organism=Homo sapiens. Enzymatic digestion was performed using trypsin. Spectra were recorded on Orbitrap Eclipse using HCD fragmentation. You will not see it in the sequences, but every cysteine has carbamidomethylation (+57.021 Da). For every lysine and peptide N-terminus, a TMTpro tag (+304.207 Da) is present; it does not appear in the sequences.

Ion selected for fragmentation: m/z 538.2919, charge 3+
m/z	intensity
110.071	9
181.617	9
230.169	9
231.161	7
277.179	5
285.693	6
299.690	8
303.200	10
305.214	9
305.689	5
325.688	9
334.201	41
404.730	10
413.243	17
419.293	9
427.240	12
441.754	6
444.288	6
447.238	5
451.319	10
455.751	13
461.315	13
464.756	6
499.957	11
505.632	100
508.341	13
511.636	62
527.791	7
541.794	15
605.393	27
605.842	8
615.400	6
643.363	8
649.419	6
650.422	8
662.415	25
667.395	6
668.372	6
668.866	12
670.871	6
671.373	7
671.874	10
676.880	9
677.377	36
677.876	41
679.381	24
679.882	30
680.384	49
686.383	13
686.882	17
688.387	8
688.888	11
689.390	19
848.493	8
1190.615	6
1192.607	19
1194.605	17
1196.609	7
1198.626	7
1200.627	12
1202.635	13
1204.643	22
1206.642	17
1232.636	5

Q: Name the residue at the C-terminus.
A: Lysine, i.e. K.

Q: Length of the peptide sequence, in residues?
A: Residue count: 8.

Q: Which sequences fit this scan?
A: RHS(ph)WGPGK (firm)

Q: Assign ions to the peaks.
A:
451.319,y1
508.341,y2
605.393,y3
303.200,y3++
662.415,y4
848.493,y5
461.315,b1
231.161,b1++
299.690,b2++
527.791,y7-H3PO4++
667.395,b3-H3PO4
334.201,b3-H3PO4++
427.240,b4-H3PO4++
455.751,b5-H3PO4++
505.632,prec-H3PO4+++
110.071,Imm-H
305.214,cleaved tag

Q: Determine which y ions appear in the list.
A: y1, y2, y3, y4 and y5.

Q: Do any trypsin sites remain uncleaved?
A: 1, C-terminal to R1.

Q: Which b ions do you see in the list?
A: b1 and b2.

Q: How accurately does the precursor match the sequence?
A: We calculate m/z 538.2917, so the error is +0.4 ppm.